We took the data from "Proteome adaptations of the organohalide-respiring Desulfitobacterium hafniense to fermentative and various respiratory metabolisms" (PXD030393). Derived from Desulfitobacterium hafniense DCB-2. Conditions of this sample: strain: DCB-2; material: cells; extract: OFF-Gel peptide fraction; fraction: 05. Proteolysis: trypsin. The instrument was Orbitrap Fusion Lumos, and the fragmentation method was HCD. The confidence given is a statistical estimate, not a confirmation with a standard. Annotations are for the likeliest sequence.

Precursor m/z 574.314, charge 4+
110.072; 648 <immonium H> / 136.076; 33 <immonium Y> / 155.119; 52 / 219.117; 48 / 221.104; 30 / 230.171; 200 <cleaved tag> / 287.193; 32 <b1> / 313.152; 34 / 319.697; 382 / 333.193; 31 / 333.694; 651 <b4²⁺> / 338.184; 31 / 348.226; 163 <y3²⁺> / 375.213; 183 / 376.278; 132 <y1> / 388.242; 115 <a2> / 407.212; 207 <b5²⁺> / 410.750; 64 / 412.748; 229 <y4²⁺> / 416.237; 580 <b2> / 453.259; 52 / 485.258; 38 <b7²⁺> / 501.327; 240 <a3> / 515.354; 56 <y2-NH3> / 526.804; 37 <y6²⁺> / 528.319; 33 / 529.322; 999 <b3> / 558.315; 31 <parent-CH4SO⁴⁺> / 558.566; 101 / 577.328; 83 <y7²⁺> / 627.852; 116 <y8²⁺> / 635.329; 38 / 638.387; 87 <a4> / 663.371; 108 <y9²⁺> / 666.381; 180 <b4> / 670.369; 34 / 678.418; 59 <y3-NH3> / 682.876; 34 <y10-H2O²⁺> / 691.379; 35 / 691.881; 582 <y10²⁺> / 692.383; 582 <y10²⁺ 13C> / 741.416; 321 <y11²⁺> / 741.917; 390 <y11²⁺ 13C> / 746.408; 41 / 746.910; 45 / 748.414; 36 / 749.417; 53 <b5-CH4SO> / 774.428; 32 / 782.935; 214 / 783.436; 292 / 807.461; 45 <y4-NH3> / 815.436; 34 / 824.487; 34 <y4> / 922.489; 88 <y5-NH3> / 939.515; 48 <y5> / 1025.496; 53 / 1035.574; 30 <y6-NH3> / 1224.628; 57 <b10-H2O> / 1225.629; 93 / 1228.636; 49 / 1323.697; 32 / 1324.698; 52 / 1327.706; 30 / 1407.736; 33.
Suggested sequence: [TMT6plex]-GELHM[Oxidation]VGATTLDEYRK[TMT6plex]
Estimated probability: 99%
Modified residues: a TMT 6/10/11-plex tag on the N-terminus, oxidation on M5 and a TMT 6/10/11-plex tag on K16 | Chemical formula: C94[13C]8H166N24[15N]2O31S | Intensity explained: 77% | Cleavages seen: 14 of 15 | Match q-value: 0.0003 | Protein: Chaperone protein ClpB (clpB, B8FXB9) | Residues: 308-323 | Protein's organism: Desulfitobacterium hafniense | Observed mass: 2293.227 Da | Order taken from the database: Y14-R15